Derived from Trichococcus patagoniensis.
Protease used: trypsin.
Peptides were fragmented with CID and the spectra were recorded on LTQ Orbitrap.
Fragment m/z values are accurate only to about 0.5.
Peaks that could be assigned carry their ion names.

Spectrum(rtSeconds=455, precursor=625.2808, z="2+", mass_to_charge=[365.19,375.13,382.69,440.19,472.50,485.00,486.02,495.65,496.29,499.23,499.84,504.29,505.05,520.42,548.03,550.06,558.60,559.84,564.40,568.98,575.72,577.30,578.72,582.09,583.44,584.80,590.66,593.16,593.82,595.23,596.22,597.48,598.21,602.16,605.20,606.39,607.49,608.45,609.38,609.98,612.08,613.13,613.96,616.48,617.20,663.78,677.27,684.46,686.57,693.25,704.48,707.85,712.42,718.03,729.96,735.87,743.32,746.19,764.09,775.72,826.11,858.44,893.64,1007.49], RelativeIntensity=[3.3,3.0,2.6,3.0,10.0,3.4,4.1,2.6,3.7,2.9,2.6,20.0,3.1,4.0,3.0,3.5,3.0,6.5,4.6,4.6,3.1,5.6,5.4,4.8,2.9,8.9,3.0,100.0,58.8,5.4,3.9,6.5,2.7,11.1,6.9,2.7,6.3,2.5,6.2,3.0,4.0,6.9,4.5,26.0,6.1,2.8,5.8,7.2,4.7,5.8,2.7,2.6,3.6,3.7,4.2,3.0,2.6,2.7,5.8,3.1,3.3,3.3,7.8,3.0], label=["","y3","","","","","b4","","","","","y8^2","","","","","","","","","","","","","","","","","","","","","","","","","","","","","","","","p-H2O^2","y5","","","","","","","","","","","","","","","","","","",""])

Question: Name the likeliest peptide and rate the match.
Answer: [Acetyl]-AENEM[Oxidation]NKAER (confidence 99%)